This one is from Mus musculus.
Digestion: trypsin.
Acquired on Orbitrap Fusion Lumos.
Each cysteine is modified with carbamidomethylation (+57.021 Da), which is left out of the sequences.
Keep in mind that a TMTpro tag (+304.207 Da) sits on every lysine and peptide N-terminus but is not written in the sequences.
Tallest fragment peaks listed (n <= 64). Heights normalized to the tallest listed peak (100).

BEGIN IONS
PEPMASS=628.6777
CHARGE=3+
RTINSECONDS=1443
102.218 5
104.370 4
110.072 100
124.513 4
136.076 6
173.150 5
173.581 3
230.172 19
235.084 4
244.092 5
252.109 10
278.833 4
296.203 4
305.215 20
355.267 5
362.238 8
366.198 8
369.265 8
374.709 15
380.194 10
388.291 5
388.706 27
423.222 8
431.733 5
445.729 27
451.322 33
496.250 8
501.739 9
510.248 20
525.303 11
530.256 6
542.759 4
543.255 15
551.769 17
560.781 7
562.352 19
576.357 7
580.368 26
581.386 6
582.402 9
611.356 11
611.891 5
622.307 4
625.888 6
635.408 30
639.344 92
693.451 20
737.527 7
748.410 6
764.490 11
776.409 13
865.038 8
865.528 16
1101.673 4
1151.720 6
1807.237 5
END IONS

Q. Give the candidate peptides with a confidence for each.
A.
1) GYNHNETALEK - 99%

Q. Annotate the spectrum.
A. 110.07 -> immonium H | 136.08 -> immonium Y | 244.09 -> int NE | 252.11 -> int NH | 305.22 -> intact tag | 362.24 -> b1 | 380.19 -> b4-NH3++ | 388.71 -> b4++ | 445.73 -> b5++ | 451.32 -> y1 | 501.74 -> b6-NH3++ | 510.25 -> b6++ | 525.30 -> b2 | 551.77 -> b7-H2O++ | 560.78 -> b7++ | 562.35 -> y2-H2O | 580.37 -> y2 | 611.36 -> a3 | 639.34 -> b3 | 693.45 -> y3 | 748.41 -> a4 | 764.49 -> y4 | 776.41 -> b4 | 865.53 -> y5

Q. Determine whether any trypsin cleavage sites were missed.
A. None.